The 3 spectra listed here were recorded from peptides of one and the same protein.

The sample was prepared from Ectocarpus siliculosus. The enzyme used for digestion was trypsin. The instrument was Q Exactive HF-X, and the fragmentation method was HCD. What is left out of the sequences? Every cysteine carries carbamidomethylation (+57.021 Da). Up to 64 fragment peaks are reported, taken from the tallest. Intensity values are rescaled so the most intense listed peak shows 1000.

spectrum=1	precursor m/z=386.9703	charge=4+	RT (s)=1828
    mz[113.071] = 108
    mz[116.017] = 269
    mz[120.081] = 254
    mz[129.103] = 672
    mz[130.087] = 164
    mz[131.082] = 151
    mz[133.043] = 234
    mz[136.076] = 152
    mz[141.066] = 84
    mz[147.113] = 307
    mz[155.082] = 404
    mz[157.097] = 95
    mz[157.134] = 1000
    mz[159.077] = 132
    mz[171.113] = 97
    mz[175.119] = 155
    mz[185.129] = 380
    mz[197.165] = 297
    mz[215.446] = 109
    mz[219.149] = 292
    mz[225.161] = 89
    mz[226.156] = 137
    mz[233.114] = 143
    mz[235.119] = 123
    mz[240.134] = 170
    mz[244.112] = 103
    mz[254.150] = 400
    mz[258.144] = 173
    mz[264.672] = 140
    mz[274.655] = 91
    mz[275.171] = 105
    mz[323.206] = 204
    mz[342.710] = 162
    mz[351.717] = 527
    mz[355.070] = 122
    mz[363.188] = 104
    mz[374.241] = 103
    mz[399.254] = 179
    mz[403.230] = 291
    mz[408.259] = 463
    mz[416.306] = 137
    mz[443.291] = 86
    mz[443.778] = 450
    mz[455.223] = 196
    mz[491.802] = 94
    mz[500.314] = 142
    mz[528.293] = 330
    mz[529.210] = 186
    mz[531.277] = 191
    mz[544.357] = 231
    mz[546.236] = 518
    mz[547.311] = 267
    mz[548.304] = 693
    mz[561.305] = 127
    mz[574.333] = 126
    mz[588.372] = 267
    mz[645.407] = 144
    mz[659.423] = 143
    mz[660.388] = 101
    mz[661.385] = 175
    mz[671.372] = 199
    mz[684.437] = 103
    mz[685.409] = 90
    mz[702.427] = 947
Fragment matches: 702.43 -> y6; 129.10 -> y1-H2O; 351.72 -> y6++; 546.24 -> b4; 408.26 -> y7++; 443.78 -> y8++; 147.11 -> y1; 133.04 -> imm C(cam); 544.36 -> y4; 323.21 -> y5++; 529.21 -> b4-NH3; 399.25 -> y7-H2O++; 258.14 -> b2; 240.13 -> b2-H2O; 130.09 -> y1-NH3; 342.71 -> y6-H2O++; 645.41 -> y5; 491.80 -> y9-NH3++
Likeliest peptide: KEQCLALGTQLRK (0.99)

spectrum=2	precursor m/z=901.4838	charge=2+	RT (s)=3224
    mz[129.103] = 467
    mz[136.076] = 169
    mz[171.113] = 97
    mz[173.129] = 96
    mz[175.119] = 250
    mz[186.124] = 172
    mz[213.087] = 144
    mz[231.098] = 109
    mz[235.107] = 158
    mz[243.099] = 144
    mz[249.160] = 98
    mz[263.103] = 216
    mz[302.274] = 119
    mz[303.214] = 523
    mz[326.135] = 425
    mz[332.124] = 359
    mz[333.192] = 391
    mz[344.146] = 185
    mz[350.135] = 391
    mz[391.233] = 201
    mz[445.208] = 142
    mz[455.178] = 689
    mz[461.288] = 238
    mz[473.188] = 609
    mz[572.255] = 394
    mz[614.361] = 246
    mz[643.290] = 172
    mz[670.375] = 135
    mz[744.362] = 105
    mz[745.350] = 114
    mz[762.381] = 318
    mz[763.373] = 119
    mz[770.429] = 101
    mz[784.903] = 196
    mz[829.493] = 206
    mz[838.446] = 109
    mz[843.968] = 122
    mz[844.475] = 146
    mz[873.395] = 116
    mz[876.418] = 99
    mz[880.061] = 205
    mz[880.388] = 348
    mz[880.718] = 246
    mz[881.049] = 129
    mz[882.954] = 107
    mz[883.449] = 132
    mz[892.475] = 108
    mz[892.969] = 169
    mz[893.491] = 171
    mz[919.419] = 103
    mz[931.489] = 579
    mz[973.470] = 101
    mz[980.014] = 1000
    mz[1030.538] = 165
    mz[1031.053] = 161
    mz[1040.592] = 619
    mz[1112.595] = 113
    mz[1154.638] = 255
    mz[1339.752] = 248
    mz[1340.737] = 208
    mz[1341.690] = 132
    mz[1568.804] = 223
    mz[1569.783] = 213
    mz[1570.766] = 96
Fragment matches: 1040.59 -> y9; 129.10 -> y1-H2O; 350.14 -> b3; 333.19 -> y2; 332.12 -> b3-H2O; 762.38 -> b7; 1154.64 -> y10; 1339.75 -> y12; 461.29 -> y3; 263.10 -> b2; 829.49 -> y7; 892.97 -> prec-NH3++; 235.11 -> a2; 844.48 -> y15++ isotope; 445.21 -> b4-H2O; 670.38 -> y12++; 1341.69 -> b13; 843.97 -> y15++; 745.35 -> b7-NH3; 892.48 -> prec-H2O++; 744.36 -> b7-H2O; 770.43 -> y14++; 973.47 -> b9
Likeliest peptide: DFSIGKNPNPASIKWK (0.99)

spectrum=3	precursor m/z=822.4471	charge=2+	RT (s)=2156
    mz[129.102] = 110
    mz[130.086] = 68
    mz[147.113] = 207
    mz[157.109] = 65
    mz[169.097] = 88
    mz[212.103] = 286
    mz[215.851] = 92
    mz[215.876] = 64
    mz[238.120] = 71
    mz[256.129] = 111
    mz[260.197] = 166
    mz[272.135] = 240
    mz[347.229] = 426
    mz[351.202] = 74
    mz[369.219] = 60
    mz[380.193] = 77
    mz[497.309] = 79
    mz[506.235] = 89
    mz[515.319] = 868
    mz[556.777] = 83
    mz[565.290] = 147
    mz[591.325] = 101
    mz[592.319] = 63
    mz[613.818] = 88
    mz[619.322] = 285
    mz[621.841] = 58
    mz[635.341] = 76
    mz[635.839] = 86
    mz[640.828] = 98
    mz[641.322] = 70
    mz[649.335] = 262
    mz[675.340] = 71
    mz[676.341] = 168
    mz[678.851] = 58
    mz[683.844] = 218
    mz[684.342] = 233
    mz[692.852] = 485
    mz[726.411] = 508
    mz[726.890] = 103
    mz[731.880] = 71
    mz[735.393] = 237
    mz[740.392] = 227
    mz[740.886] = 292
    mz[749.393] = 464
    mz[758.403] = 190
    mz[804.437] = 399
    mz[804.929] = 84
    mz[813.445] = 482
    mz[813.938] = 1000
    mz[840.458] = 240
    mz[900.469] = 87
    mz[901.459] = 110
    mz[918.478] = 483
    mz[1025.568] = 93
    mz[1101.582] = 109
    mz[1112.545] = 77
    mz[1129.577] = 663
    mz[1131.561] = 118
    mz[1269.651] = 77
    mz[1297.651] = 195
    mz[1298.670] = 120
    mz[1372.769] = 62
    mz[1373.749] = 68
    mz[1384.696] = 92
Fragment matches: 813.94 -> prec-NH3++; 515.32 -> y5; 1129.58 -> b10; 726.41 -> y7; 692.85 -> b13++; 918.48 -> b8; 813.45 -> prec-H2O++; 749.39 -> b14++; 347.23 -> y3; 804.44 -> b7; 740.89 -> b14-NH3++; 212.10 -> int(NP); 619.32 -> b5; 649.34 -> b12++; 840.46 -> y8; 272.14 -> b2; 735.39 -> y14-H2O++; 684.34 -> b13-NH3++; 740.39 -> b14-H2O++; 683.84 -> b13-H2O++; 147.11 -> y1; 676.34 -> b6; 260.20 -> y2; 565.29 -> b10++; 256.13 -> int(PAS); 901.46 -> b8-NH3; 129.10 -> y1-H2O; 1101.58 -> a10; 591.33 -> a5; 640.83 -> b12-NH3++; 1025.57 -> y10; 1384.70 -> b13; 506.24 -> b4; 613.82 -> b11++; 169.10 -> int(PA); 900.47 -> b8-H2O; 556.78 -> b10-NH3++; 497.31 -> y5-H2O; 380.19 -> int(PNPA); 1112.55 -> b10-NH3; 238.12 -> int(PAS-H2O); 130.09 -> y1-NH3; 1372.77 -> y13
Likeliest peptide: RDFSIGKNPNPASIK (0.99)

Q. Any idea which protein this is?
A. Photosystem I reaction center subunit II (psaD, D1J785).

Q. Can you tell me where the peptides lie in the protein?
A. KEQCLALGTQLRK (63-75), RDFSIGKNPNPASIK (116-130), DFSIGKNPNPASIKWK (117-132).

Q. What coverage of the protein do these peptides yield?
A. They account for 30 of the protein's 132 residues (23%).